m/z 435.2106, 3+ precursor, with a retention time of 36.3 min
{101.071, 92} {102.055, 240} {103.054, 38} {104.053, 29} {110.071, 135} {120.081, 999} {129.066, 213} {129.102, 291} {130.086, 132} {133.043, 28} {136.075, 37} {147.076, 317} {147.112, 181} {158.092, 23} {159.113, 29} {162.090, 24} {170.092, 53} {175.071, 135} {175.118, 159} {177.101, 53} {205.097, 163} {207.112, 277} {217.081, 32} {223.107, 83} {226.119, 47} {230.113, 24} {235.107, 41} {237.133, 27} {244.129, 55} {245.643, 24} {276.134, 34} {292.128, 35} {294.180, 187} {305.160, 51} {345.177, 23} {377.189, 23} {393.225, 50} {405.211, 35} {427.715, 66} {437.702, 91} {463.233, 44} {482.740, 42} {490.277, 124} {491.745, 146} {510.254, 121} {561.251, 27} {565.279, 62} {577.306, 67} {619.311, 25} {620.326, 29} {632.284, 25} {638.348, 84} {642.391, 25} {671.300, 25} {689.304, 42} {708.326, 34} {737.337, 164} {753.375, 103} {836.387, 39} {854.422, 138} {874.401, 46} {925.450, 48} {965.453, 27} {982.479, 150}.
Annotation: y1 = 147.112, y2 = 294.180, y4 = 510.254, y5 = 638.348, y6 = 753.375, y6^2 = 377.189, y7 = 854.422, y7^2 = 427.715, y8 = 925.450, y8^2 = 463.233, y9 = 982.479, y9^2 = 491.745, y10^2 = 565.279, b2 = 175.071, y1-H2O = 129.102, y1-NH3 = 130.086, y3-H2O = 405.211, y9-NH3 = 965.453, y9-H2O^2 = 482.740, a2 = 147.076, internal GA-CO = 101.071, internal GA = 129.066, internal FG-CO = 177.101, internal FG = 205.097, internal SF-CO = 207.112, internal TD = 217.081, internal GAT = 230.113, internal SF = 235.107, internal DK = 244.129, internal FGA = 276.134, internal SFG = 292.128, internal TDK = 345.177, Imm-E = 102.055, Imm-F = 120.081
First choice: SSFGATDKSEFK
Match probability: 0.99
Runners-up: -
Monoisotopic mass: 1302.6092 Da
Mass error: +0.6 ppm
Bond coverage: 9 of 11
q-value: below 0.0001
Protein: Uncharacterized protein (MEDL_52013, A0A8S3U1C7)
Location: 260-271
Organism: Mytilus edulis
Neutral mass: 1302.610 Da
Stretches of unproven order: S9-E10

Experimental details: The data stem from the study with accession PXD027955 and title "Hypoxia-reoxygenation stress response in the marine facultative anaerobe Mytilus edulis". organism=Mytilus edulis. Conditions of this sample: material: digestive gland mitochondria; extract: phosphoprotein enrichment; treatment: normoxic control. The protease used was trypsin. The experiment used Q Exactive as its mass spectrometer.